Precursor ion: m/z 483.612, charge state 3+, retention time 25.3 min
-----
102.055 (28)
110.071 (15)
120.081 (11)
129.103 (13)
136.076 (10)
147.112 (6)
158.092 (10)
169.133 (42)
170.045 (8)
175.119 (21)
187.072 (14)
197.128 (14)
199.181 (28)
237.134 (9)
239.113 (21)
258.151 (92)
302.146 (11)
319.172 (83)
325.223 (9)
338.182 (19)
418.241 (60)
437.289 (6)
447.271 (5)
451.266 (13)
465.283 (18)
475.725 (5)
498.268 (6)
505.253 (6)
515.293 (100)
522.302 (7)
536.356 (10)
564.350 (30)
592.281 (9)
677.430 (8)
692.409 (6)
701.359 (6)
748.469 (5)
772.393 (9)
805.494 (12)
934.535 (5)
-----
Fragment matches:
- 175.119: y1
- 319.172: y3
- 418.241: y4
- 515.293: y5
- 258.151: y5^2
- 701.359: y7
- 772.393: y8
- 465.283: b4
- 564.350: b5
- 677.430: b6
- 748.469: b7
- 805.494: b8
- 934.535: b9
- 158.092: y1-NH3
- 302.146: y3-NH3
- 498.268: y5-NH3
- 447.271: b4-H2O
- 199.181: a2
- 437.289: a4
- 536.356: a5
- 169.133: int(PV-CO)
- 187.072: int(GE)
- 197.128: int(PV)
- 237.134: int(HV)
- 239.113: int(TH)
- 338.182: int(THV)
- 451.266: int(ITHV)
- 102.055: immonium E
- 110.071: immonium H
Best candidate: LITHVLAGEPVGSR (99%)
PTMs: none; Chemical formula: C64H109N19O19; Monoisotopic mass: 1447.8147 Da; Intensity explained: 89%; From protein: L-lactate dehydrogenase (LOC106573043, A0A1S3MJX7); Position in protein: 7-20; Stretches of unproven order: L1-H4, G12-S13

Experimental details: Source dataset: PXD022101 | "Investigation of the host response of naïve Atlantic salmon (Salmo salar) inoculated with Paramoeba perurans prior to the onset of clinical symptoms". Sample from Salmo salar. Serum diluted in Tris/SDS buffer, reduced with DTT, FASP clean-up, iodoacetamide alkylation, trypsin digestion, C18 StageTip desalting; 60 min C18 nanoLC gradient, Q Exactive data-dependent top-12 HCD, label-free. Conditions of this sample: material: blood serum. Proteolytic enzyme: trypsin. Note that the data were acquired on Q Exactive with HCD fragmentation.